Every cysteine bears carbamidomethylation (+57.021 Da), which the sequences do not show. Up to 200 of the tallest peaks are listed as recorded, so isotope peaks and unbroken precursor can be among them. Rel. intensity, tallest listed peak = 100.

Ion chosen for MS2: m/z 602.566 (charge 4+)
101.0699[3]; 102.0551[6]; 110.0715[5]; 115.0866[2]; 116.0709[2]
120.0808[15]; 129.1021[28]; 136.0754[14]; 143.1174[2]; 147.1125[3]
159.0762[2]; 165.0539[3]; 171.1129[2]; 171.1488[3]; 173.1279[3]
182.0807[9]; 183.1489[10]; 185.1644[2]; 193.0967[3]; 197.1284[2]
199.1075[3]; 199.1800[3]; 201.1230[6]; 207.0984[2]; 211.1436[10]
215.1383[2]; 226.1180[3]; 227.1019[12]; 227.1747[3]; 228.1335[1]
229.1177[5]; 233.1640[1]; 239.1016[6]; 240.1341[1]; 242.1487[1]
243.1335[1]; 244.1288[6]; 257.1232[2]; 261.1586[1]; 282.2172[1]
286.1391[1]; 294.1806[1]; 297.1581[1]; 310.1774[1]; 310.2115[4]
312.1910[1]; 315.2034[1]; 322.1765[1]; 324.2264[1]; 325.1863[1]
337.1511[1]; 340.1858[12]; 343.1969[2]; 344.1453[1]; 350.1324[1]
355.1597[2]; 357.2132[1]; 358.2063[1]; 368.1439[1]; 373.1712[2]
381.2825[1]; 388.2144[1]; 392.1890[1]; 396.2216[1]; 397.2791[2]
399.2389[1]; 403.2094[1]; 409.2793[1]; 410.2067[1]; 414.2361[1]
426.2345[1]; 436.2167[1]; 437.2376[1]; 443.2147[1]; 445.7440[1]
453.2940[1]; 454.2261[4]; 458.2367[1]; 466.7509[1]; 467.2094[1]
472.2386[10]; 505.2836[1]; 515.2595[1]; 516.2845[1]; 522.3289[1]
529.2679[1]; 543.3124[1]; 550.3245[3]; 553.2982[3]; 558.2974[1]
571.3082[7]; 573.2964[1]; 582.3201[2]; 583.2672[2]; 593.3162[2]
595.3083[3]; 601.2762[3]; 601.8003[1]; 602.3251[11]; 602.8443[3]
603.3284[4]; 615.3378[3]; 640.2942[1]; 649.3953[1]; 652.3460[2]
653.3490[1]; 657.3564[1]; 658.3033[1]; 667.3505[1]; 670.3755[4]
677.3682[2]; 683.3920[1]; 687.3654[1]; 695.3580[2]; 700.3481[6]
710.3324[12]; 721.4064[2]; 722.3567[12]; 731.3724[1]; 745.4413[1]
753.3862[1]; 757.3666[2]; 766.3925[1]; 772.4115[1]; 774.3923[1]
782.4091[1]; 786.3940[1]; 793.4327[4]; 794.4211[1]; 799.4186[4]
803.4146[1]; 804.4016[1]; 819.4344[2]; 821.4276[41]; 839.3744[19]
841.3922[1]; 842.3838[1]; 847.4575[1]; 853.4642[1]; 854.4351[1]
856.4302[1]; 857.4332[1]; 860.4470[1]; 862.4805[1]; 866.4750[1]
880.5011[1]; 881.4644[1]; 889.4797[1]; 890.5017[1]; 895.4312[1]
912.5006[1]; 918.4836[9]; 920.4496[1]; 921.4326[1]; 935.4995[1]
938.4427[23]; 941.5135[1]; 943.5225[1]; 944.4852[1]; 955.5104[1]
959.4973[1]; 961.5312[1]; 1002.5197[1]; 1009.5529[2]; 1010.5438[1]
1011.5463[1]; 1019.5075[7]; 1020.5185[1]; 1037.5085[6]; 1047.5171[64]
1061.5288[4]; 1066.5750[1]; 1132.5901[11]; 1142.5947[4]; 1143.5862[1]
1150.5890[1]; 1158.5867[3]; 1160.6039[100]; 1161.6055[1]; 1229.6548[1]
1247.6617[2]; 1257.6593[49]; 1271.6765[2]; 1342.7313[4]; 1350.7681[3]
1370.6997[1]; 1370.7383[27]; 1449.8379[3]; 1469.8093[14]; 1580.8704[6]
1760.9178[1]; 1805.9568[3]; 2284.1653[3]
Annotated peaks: 182.0807 y1 +Y, 239.1016 y2 +G, 368.1439 y3 +E, 467.2094 y4 +V, 595.3083 y5 +K, 710.3324 y6 +D, 839.3744 y7 +E, 938.4427 y8 +V, 1037.5085 y9 +V, 1150.5890 y10 +L, 1247.6617 y11 +P, 593.3162 b5, 297.1581 b5²⁺, 722.3567 b6 +E, 821.4276 b7 +V, 918.4836 b8 +P, 1047.5171 b9 +E, 1160.6039 b10 +L, 1257.6593 b11 +P, 1370.7383 b12 +L, 1469.8093 b13 +V, 350.1324 y3-H2O, 920.4496 y8-H2O, 921.4326 y8-NH3, 1019.5075 y9-H2O, 1132.5901 y10-H2O, 1229.6548 y11-H2O, 1342.7313 y12-H2O, 803.4146 b7-H2O, 804.4016 b7-NH3, 515.2595 b9-H2O²⁺, 1142.5947 b10-H2O, 677.3682 b12-NH3²⁺, 793.4327 a7, 183.1489 internal LP-CO, 197.1284 internal VP, 199.1075 internal PE-CO, 201.1230 internal EV-CO, 211.1436 internal LP, 215.1383 internal IE-CO, 227.1019 internal PE, 229.1177 internal EV, 243.1335 internal IE, 244.1288 internal DK, 286.1391 internal VEG, 310.2115 internal PLV, 322.1765 internal PEL-H2O, 324.2264 internal LPL, 340.1858 internal PEL, 343.1969 internal DKV, 344.1453 internal VED, 355.1597 internal EDK-H2O, 357.2132 internal KVE, 373.1712 internal EDK, 409.2793 internal PLVV, 414.2361 internal KVEG, 437.2376 internal PELP, 443.2147 internal VVED, 472.2386 internal VEDK, 550.3245 internal PELPL, 649.3953 internal PELPLV, 653.3490 internal PLVVED, 102.0551 immonium E, 110.0715 immonium H, 136.0754 immonium Y, 1020.5185 y9-H2O+i, 1161.6055 b10+i
Peptide: GHRIEEVPELPLVVEDKVEGY
Est. probability: 99%
Next best: -
Mods: none | Elemental formula: C108H171N27O35 | Intensity explained: 70% | Bond coverage: 16 of 20 | From protein: Large ribosomal subunit protein uL4 (Rpl4, Q9D8E6) | Protein's organism: Mus musculus

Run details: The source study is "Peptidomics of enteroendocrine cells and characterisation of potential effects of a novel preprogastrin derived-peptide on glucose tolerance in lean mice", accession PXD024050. Taxon: Mus musculus. The peptides were analyzed without enzymatic digestion. The experiment used Q Exactive as its mass spectrometer.